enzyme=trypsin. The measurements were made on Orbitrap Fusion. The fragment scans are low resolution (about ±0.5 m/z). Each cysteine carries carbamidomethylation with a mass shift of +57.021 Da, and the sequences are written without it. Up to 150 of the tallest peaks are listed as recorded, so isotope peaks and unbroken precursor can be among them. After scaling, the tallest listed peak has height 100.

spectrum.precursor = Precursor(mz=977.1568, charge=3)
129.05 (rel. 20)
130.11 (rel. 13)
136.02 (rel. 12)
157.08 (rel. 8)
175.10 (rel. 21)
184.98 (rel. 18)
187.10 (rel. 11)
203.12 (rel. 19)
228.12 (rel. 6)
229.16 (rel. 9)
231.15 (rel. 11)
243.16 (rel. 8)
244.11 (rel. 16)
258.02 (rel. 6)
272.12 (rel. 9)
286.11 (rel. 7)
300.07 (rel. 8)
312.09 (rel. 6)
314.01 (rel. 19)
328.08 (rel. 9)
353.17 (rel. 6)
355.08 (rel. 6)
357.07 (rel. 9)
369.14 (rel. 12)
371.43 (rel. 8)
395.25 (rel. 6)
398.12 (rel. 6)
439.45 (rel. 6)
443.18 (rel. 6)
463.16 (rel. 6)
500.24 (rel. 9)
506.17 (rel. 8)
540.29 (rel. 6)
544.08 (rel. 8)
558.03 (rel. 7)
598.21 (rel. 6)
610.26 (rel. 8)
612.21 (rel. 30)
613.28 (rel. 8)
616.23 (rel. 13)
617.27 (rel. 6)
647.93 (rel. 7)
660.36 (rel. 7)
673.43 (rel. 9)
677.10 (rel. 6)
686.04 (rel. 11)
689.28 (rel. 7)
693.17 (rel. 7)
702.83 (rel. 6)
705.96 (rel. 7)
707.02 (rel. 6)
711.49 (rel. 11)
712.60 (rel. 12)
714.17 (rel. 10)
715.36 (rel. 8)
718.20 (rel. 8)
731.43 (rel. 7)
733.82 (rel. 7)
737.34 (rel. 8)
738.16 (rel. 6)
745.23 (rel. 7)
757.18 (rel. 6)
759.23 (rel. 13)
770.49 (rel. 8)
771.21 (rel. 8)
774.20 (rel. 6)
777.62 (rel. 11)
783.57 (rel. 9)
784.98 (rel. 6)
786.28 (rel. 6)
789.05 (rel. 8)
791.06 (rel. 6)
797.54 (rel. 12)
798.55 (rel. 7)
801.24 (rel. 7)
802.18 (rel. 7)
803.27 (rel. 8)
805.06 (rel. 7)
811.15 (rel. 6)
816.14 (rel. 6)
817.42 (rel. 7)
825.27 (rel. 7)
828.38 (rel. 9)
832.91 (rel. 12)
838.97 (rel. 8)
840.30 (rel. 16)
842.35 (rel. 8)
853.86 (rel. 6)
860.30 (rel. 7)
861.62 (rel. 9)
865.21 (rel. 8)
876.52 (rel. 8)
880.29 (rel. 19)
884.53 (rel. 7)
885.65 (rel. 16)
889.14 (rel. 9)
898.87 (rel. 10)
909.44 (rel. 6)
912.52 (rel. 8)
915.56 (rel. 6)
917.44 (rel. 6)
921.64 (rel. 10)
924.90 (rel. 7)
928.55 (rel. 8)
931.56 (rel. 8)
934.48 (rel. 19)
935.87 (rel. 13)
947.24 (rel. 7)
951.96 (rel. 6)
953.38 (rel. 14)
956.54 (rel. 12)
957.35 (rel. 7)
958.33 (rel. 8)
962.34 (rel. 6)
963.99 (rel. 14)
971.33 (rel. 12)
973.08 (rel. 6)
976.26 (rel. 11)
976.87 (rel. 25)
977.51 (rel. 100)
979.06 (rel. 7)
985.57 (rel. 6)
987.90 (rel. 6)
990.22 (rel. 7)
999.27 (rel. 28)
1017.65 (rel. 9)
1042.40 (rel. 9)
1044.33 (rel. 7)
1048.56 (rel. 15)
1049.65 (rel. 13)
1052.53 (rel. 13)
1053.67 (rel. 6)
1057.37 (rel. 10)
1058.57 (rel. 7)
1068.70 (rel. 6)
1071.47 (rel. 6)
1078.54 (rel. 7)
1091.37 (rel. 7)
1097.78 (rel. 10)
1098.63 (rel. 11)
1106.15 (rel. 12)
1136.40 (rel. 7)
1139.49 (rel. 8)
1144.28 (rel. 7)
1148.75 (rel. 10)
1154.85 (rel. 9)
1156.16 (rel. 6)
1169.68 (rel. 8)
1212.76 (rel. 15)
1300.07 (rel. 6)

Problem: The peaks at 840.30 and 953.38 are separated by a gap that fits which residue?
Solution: The gap is 113.08, which matches leucine or isoleucine (L/I), residue mass 113.08.

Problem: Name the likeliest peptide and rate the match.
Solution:
1. TTESSNDVVEVATEGKETVLEVPAAEPK (99%)

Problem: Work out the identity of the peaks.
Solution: 129.05 -> y1-H2O+, 175.10 -> a2+, 203.12 -> b2+, 244.11 -> y2+, 506.17 -> b5+, 612.21 -> y6+, 613.28 -> y6+ isotope, 711.49 -> y7+, 718.20 -> b7-NH3+, 840.30 -> y8+, 889.14 -> b17++, 934.48 -> y18++, 953.38 -> y9+, 971.33 -> precursor-H2O+++, 999.27 -> y19++, 1044.33 -> b10-H2O+, 1048.56 -> y20++, 1052.53 -> y10+, 1053.67 -> y10+ isotope, 1212.76 -> y23++

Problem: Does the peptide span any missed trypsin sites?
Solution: 1, located after K16.

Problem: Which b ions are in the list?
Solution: b2, b5 and b17.

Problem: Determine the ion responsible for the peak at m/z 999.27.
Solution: It is y19++ at m/z 999.27: the last 19 residues (EVATEGKETVLEVPAAEPK), charge 2+.